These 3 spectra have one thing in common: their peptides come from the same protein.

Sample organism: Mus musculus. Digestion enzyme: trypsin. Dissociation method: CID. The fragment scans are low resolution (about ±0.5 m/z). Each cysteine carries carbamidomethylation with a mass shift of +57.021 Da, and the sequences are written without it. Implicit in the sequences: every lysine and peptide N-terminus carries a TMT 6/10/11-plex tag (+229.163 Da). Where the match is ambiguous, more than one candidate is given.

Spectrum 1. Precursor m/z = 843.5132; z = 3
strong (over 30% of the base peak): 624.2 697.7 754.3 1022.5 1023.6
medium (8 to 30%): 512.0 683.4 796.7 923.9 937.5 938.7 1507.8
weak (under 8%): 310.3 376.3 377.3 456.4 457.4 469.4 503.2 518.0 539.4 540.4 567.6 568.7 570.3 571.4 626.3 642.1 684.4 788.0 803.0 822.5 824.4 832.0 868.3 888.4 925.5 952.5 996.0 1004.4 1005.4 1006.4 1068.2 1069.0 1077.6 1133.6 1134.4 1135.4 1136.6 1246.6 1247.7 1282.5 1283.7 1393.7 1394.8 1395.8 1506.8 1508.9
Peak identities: 376.3 y1 +K; 539.4 y2 +Y; 626.3 y3 +S; 683.4 y4 +G; 754.3 y5 +A; 868.3 y6 +N; 925.5 y7 +G; 1022.5 y8 +P; 512.0 y8 2+; 1135.4 y9 +L; 1282.5 y10 +F; 642.1 y10 2+; 796.7 y13 2+ +PVL; 937.5 b7; 1246.6 b10 +PVL; 624.2 b10 2+; 697.7 b11 2+ +F; 1506.8 b12 +L; 923.9 b16 2+; 1005.4 y8-NH3; 1068.2 b19-H2O 2+; 377.3 y1 13C; 540.4 y2 13C; 684.4 y4 13C; 938.7 b7 13C; 1006.4 y8-NH3 13C; 1023.6 y8 13C; 1247.7 b10 13C
ID: ILPLTGIPVLFLPGNAGSYK (99%)

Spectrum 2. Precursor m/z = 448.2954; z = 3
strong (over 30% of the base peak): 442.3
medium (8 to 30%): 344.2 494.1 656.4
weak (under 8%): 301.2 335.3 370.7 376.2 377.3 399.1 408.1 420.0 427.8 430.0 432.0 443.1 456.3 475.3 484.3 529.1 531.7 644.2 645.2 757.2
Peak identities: 376.2 y1 +K; 344.2 y4 2+ +PTI; 656.4 b4; 427.8 b6 2+ +PT; 484.3 b7 2+ +I; 475.3 b7-H2O 2+; 442.3 parent-H2O 3+; 377.3 y1 13C
ID: AELLPTIK (95%)

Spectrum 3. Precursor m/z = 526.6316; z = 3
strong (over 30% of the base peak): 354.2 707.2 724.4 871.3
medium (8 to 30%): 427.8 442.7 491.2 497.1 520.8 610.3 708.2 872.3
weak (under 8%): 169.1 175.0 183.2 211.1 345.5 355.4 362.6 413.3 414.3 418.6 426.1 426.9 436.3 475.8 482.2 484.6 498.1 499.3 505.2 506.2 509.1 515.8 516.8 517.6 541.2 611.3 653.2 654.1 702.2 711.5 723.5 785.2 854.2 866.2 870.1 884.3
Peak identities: 426.1 y3 +NHR; 497.1 y4 +A; 610.3 y5 +L; 707.2 y6 +P; 354.2 y6 2+; 427.8 y7 2+ +F; 653.2 b3 +IYF; 724.4 b4 +A; 871.3 b5 +F; 436.3 b5 2+; 484.6 b6 2+ +P; 702.2 b10 2+; 475.8 b6-H2O 2+; 520.8 parent-H2O 3+; 498.1 y4 13C; 611.3 y5 13C; 654.1 b3 13C; 708.2 y6 13C; 872.3 b5 13C
ID: IYFAFPLANHR (99%)

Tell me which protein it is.
GPI inositol-deacylase (Pgap1, Q3UUQ7).

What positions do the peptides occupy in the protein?
ILPLTGIPVLFLPGNAGSYK (80-99), IYFAFPLANHR (368-378), AELLPTIK (417-424).

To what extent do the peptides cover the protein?
The protein has 922 residues and they cover 39 of them (4%).